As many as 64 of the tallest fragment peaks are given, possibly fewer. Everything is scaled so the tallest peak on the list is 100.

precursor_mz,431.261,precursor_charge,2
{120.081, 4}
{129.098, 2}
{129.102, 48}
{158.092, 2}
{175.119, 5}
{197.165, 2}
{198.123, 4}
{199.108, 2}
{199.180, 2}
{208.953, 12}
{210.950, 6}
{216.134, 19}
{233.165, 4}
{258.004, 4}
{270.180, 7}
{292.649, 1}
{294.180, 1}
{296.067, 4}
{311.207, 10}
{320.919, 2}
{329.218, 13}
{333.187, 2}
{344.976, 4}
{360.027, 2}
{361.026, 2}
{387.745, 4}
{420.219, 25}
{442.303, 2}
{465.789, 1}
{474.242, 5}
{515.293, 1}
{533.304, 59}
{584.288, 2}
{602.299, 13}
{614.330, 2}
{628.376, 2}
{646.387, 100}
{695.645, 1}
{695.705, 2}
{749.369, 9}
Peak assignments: y6 (646.387); y5 (533.304); y4 (420.219); b2 (216.134); b3 (329.218); b3-H2O (311.207); y1 (175.119); y7^2 (387.745); b2-H2O (198.123); y3 (333.187); b2-NH3 (199.108); y1-NH3 (158.092); y6-H2O (628.376); b4 (442.303); y5-H2O (515.293)
Candidates, best first:
  SKLLSASR (99%)
PTMs: none; Elemental formula: C36H68N12O12; Calculated mass: 860.5080 Da; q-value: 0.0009; Source protein: Intraflagellar transport protein 88 (SS50377_13051, V6LRK5); Position in protein: 325-332; Taxon: Spironucleus salmonicida; Observed mass: 860.507 Da; Order not shown by the fragments: A6-S7

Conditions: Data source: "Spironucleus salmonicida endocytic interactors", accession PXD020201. The sample comes from Spironucleus salmonicida. Conditions of this sample: extract: native anti-HA co-immunoprecipitation eluate. Protein digestion was performed with trypsin. Source instrument: Orbitrap Fusion Lumos.